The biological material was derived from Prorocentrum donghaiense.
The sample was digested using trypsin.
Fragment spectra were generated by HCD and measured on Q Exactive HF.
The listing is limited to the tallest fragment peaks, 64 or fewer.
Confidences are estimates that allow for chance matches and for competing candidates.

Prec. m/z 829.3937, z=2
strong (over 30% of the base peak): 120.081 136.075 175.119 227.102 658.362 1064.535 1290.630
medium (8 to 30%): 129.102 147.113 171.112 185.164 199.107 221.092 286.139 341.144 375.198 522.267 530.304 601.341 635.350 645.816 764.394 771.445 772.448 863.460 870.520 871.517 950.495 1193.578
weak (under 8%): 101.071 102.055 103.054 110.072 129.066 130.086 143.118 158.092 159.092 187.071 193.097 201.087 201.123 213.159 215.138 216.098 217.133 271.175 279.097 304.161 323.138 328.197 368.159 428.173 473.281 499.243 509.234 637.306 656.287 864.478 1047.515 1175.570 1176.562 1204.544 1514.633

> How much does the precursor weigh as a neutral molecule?
1656.773 Da, the result of (m/z minus 1.00728) times 2.

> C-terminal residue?
Arginine [R].

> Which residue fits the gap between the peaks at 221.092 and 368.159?
The distance between the peaks is 147.067, which fits the residue mass of phenylalanine (F), 147.068.

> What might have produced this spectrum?
YGFPENSVELFAER 99%

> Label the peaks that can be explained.
102.055 imm. E, 120.081 imm. F, 136.075 imm. Y, 158.092 y1-NH3, 175.119 y1, 193.097 a2, 199.107 int PE-CO, 201.087 int AE, 221.092 b2, 227.102 int PE, 304.161 y2, 341.144 int PEN, 368.159 b3, 375.198 y3, 522.267 y4, 635.350 y5, 637.306 y11-NH3^2+, 645.816 y11^2+, 656.287 int PENSVE, 764.394 y6, 863.460 y7, 950.495 y8, 1047.515 y9-NH3, 1064.535 y9, 1175.570 y10-H2O, 1176.562 y10-NH3, 1193.578 y10, 1290.630 y11

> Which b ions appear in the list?
b2 and b3.

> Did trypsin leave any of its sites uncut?
No missed cleavages.

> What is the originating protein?
40S ribosomal protein S3 (PCOR1329_LOCUS20157, A0ABN9RFS7, Prorocentrum cordatum), residues 79 to 92 (other genes whose proteins hold it: 2).